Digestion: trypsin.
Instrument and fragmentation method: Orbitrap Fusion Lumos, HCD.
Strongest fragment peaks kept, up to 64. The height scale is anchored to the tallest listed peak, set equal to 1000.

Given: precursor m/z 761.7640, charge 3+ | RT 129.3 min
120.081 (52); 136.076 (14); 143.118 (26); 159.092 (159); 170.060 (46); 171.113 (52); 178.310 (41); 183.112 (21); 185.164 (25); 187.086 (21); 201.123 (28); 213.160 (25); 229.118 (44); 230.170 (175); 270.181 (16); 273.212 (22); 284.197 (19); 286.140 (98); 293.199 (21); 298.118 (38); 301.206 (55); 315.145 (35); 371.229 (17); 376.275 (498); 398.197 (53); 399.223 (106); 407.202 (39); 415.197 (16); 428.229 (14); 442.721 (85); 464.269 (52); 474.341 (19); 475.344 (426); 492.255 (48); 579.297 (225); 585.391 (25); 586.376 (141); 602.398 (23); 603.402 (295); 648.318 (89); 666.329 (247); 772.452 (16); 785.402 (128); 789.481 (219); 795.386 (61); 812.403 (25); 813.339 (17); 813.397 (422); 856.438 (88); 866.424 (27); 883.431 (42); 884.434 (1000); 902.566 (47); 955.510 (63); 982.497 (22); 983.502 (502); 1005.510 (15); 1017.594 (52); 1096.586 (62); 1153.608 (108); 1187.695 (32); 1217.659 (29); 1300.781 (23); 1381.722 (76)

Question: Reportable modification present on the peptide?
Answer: Yes (a TMT 6/10/11-plex tag on the N-terminus and a TMT 6/10/11-plex tag on K16).

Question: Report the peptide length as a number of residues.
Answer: A total of 16 residues.

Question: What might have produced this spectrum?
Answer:
* [TMT6plex]-AYDSFAVLGLDLWQVK[TMT6plex]	very high

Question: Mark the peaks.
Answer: 884.43 is b6+, 983.50 is b7+, 376.28 is y1+, 475.34 is y2+, 813.40 is b5+, 603.40 is y3+, 666.33 is b4+, 579.30 is b3+, 789.48 is y4+, 230.17 is cleaved tag, 159.09 is immonium W, 586.38 is y3-NH3+, 785.40 is a5+, 1153.61 is b9+, 399.22 is internal LGLD, 286.14 is internal GLD, 648.32 is b4-H2O+, 856.44 is a6+, 1381.72 is b11+, 955.51 is a7+, 1096.59 is b8+, 795.39 is b5-H2O+, 301.21 is b1+, 171.11 is internal AV, 464.27 is b2+, 1017.59 is y6+, 120.08 is immonium F, 902.57 is y5+, 229.12 is internal LD, 315.15 is internal WQ, 1187.70 is y8+, 201.12 is internal LD-CO, 866.42 is b6-H2O+, 143.12 is internal AV-CO, 213.16 is internal VL, 585.39 is y3-H2O+, 185.16 is internal VL-CO, 1300.78 is y9+, 273.21 is a1+, 284.20 is internal AVL, 415.20 is internal DLW, 270.18 is internal VLG, 772.45 is y4-NH3+, 428.23 is internal LWQ, 136.08 is immonium Y

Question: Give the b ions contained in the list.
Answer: b1, b2, b3, b4, b5, b6, b7, b8, b9 and b11.